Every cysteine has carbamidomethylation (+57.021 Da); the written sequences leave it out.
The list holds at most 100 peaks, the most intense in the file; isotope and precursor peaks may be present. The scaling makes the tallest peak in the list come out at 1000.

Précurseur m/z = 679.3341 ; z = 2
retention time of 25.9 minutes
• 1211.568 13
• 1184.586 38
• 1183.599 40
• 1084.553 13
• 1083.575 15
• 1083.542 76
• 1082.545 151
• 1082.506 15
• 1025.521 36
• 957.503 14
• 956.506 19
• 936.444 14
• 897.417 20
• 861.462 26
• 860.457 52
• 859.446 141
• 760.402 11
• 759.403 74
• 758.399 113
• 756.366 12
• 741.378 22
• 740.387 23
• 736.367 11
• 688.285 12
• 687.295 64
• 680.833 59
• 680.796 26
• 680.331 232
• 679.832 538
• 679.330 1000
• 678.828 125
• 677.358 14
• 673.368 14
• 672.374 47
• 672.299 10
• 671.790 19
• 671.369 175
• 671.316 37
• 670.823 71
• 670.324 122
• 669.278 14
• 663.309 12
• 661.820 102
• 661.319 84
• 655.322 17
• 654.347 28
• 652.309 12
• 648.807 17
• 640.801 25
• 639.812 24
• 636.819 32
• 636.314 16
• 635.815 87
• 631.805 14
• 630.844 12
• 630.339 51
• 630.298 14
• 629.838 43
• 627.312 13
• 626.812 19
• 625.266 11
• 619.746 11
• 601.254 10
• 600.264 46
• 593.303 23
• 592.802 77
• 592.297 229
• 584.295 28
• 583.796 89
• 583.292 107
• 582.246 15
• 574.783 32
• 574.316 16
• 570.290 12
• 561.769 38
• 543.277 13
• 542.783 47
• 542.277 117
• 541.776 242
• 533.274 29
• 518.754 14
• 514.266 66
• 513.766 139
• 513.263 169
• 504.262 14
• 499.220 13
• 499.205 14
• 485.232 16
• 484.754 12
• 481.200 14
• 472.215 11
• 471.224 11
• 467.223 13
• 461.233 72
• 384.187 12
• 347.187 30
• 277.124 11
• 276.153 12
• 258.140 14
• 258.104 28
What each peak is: 258.104 (b3-H2O) | 258.140 (y2-H2O) | 276.153 (y2) | 347.187 (y3) | 461.233 (y4) | 481.200 (b6-H2O) | 499.220 (b6) | 504.262 (y10-H2O++) | 513.263 (y10++) | 513.766 (y10++ M+1) | 514.266 (y10++ M+2) | 541.776 (y11++) | 542.277 (y11++ M+1) | 542.783 (y11++ M+2) | 574.316 (y5) | 582.246 (b7-H2O) | 583.292 (y12-H2O++) | 583.796 (y12-H2O++ M+1) | 584.295 (y12-H2O++ M+2) | 592.297 (y12++) | 592.802 (y12++ M+1) | 593.303 (y12++ M+2) | 600.264 (b7) | 626.812 (y13-H2O++) | 627.312 (y13-H2O++ M+1) | 635.815 (y13++) | 636.314 (y13++ M+1) | 654.347 (y6-NH3) | 669.278 (b8-H2O) | 670.324 (parent-H2O++) | 670.823 (parent-H2O++ M+1) | 671.369 (y6) | 672.374 (y6 M+1) | 679.330 (parent++) | 679.832 (parent++ M+1) | 680.331 (parent++ M+2) | 680.833 (parent++ M+3) | 687.295 (b8) | 740.387 (y7-H2O) | 741.378 (y7-NH3) | 758.399 (y7) | 759.403 (y7 M+1) | 760.402 (y7 M+2) | 859.446 (y8) | 860.457 (y8 M+1) | 861.462 (y8 M+2) | 897.417 (b10) | 956.506 (y9) | 957.503 (y9 M+1) | 1025.521 (y10) | 1082.506 (b12) | 1082.545 (y11) | 1083.542 (y11 M+1) | 1084.553 (y11 M+2) | 1183.599 (y12)
Proposed peptide: SSTGS(-18.01)PTSPLNAEK (probable)
Precursor error: +1.1 ppm
Bonds covered: 12 of 13
Residues whose order the peaks leave open: E13-K14

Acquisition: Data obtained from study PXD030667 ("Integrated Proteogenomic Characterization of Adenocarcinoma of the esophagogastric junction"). Sample species: Homo sapiens. The protein sample was treated with trypsin for digestion. Instrument = autoflex.